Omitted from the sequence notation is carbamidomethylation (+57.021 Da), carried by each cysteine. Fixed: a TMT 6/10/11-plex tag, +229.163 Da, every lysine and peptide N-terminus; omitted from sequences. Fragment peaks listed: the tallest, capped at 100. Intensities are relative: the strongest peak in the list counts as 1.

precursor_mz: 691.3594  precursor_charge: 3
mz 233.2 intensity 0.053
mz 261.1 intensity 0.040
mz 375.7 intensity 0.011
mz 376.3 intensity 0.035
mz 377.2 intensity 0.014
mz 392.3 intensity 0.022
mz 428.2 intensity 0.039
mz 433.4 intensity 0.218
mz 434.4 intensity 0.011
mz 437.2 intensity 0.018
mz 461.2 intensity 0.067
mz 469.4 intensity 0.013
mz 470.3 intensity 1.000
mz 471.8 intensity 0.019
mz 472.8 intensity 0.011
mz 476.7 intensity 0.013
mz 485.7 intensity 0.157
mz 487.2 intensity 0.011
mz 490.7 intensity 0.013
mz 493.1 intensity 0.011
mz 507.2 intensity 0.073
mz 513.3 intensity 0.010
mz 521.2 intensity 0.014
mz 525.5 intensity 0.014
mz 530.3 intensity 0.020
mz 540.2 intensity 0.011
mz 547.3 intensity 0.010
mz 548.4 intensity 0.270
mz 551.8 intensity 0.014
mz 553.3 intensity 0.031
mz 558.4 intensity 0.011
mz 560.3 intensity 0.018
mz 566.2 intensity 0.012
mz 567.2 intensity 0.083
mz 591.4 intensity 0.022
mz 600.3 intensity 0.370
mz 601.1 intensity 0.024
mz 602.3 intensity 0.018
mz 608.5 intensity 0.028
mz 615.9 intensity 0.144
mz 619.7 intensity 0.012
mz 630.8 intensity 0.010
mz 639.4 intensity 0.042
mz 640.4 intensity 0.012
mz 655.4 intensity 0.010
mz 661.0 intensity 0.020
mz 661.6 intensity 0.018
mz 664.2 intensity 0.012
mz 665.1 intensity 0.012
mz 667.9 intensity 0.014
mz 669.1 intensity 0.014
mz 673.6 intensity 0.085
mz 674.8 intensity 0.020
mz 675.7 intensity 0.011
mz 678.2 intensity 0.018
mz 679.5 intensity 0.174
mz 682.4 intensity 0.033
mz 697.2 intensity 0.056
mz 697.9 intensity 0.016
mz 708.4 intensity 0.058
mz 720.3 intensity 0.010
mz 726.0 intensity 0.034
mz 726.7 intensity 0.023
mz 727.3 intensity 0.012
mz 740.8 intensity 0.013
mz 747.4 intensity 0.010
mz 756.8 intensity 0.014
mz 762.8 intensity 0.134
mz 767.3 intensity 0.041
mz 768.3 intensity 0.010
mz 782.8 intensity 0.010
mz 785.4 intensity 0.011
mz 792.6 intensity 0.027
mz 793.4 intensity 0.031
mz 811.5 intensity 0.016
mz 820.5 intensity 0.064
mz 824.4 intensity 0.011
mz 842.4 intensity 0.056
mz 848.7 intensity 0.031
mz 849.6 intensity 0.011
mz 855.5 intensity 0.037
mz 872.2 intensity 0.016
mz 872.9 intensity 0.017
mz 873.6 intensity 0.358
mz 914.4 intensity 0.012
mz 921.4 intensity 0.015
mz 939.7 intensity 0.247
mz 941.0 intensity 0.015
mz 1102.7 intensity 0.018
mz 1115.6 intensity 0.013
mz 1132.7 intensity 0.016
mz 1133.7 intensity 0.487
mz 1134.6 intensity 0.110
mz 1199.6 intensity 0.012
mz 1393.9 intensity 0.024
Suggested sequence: YFVSFPYPYMN(deam)GK - 99%
Chemical formula: C96[13C]8H144N16[15N]2O24S | Theoretical neutral mass: 2071.0531 Da | Precursor error: +1.6 ppm | Cleavages seen: 11 of 12 | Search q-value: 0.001 | Species: Paratrimastix pyriformis | Precursor neutral mass: 2071.056 Da | Stretches of unproven order: Y1-F2
Peaks accounted for: 470.3 [y6^2+] | 1133.7 [b7] | 600.3 [y8^2+] | 873.6 [b5] | 548.4 [y3] | 939.7 [y6] | 433.4 [y2] | 679.5 [y4] | 485.7 [b6^2+] | 615.9 [b8^2+] | 762.8 [b10^2+] | 1134.6 [b7 isotope] | 673.6 [y9^2+] | 567.2 [b7^2+] | 820.5 [b11^2+] | 842.4 [y5] | 639.4 [b3] | 767.3 [y11^2+] | 855.5 [b5-H2O] | 376.3 [y1] | 1393.9 [b9] | 726.7 [b4] | 640.4 [b3 isotope] | 434.4 [y2 isotope]

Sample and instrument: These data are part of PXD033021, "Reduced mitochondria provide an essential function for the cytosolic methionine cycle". The material is from Paratrimastix pyriformis. Recorded for this sample: material: cells; tmt channels: differential centrifugation subcellular fractions (LOPIT). Enzymatic digestion was performed using trypsin. The mass spectrometer used was Orbitrap Fusion, with CID as the fragmentation method. Fragment m/z values are accurate only to about 0.5.